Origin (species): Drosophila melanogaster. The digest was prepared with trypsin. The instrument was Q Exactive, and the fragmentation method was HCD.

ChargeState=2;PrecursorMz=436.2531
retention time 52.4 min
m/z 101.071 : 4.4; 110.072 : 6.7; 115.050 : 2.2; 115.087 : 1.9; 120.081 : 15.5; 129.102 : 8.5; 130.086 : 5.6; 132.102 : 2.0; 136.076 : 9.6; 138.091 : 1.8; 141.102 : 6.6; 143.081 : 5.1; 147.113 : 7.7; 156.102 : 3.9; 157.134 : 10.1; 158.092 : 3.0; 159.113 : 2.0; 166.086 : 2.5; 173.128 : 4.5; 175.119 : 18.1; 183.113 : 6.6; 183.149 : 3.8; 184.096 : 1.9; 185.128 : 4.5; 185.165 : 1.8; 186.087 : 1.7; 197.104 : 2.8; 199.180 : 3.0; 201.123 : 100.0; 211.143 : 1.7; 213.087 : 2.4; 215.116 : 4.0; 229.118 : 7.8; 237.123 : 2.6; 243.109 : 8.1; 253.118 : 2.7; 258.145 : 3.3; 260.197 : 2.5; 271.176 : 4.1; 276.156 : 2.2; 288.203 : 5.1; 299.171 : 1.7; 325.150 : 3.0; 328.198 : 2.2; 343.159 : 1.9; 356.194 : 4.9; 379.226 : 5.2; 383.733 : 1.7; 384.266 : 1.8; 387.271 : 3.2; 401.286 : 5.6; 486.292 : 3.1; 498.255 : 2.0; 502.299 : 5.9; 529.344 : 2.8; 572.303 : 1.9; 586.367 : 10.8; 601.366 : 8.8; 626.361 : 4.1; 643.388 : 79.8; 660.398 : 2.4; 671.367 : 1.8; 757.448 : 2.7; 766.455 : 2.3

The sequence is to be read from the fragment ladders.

Precursor m/z 436.2531 at 2+ works out to 870.492 Da neutral mass.

y series, C-terminal residue first, counted from water plus a proton (19.018):
y1 175.119: +156.101 = R
y2 288.203: +113.084 = L/I
y3 401.286: +113.083 = L/I
y4 529.344: +128.058 = Q
y5 586.367: +57.023 = G
y6 643.388: +57.021 = G
Delta (MH+ - last y): 228.11 = a gap that may be D + L/I, or E + V, or M + P (this step gives no order)

The b ions, taken from the N-terminus, build up from a proton (1.007):
b2 229.118: +228.111 = a gap that may be D + L/I, or E + V, or M + P (this step gives no order)
b? 343.159: +114.041 = maybe N, or G + G

Partial sequence: [228.111 Da]GGQLLR. Any L could be I.

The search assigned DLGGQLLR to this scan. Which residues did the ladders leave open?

228.111 = DL (calculated 228.111)
Calculated mass 870.492 Da; observed 870.492 Da.

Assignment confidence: 99%
Explained peaks: 101.071: Imm-Q, 115.050: internal GG, 158.092: y1-17, 175.119: y1, 186.087: internal GQ, 201.123: a2, 229.118: b2, 243.109: internal GGQ, 258.145: a3, 271.176: y2-17, 288.203: y2, 299.171: internal GQL, 325.150: b4-18, 343.159: b4, 356.194: internal LGGQ, 401.286: y3, 529.344: y4, 586.367: y5, 626.361: y6-17, 643.388: y6